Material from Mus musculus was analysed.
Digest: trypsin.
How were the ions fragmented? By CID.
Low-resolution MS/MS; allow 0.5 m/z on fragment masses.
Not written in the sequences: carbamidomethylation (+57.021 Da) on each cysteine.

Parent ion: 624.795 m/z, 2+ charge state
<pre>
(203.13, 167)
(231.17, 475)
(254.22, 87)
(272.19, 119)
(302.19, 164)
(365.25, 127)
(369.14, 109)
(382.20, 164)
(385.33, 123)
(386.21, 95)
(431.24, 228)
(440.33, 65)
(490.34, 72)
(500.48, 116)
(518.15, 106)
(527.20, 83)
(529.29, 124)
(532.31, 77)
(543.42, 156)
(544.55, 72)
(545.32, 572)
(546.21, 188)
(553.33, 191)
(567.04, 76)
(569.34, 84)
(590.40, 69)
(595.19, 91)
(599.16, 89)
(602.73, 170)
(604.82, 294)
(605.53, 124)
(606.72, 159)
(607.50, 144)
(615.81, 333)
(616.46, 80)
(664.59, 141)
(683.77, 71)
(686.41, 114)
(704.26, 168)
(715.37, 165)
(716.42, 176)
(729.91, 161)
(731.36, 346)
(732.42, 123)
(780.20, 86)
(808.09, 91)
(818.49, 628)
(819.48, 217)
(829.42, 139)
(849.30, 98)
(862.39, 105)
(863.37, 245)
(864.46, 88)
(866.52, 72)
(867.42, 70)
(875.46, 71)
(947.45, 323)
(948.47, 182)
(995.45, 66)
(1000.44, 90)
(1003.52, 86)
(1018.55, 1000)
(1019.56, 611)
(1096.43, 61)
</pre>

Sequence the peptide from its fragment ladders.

Precursor m/z 624.795, charge 2+, neutral mass 1247.575 Da.

y series from the C-terminal end, starting value H2O + H+ (19.018):
y? 254.22: +235.20 = a gap that this step does not resolve
y? 382.20: +127.98 = K/Q
y? 545.32: +163.12 = Y
y? 731.36: +186.04 = W
y? 818.49: +87.13 = S
y? 947.45: +128.96 = E
y? 1018.55: +71.10 = A
Last y ion to whole peptide (MH+): 230.03 = a gap that may be D + D, or E + T, or M + V (this step gives no order)

b ladder, starting at 1.007 for a proton, read from the N-terminus:
b2 231.17: +230.16 = a gap that may be D + D, or E + T, or M + V (this step gives no order)
b3 302.19: +71.02 = A
b4 431.24: +129.05 = E
b5 518.15: +86.91 = S
b6 704.26: +186.11 = W
b7 867.42: +163.16 = Y
b8 995.45: +128.03 = K/Q
b9 1096.43: +100.98 = T
Gap from the last b ion to MH+ - H2O: 134.14 = a gap that this step does not resolve

From these steps alone: <gap 230.16>AESWY(K/Q)T<gap 134.14>.

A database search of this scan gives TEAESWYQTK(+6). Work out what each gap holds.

230.16: TE, 230.090 by calculation
134.14: K(+6), 134.115 by calculation
Calculated mass 1247.577 Da; observed 1247.575 Da.

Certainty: 0.99
Annotation: 203.13 (a2), 231.17 (b2), 254.22 (y2), 302.19 (b3), 365.25 (y3-17), 382.20 (y3), 431.24 (b4), 490.34 (a5), 518.15 (b5), 545.32 (y4), 546.21 (y4 isotope), 615.81 (precursor-18(2+)), 686.41 (b6-18), 704.26 (b6), 731.36 (y5), 732.42 (y5 isotope), 818.49 (y6), 819.48 (y6 isotope), 849.30 (b7-18), 867.42 (b7), 947.45 (y7), 948.47 (y7 isotope), 995.45 (b8), 1018.55 (y8), 1019.56 (y8 isotope), 1096.43 (b9)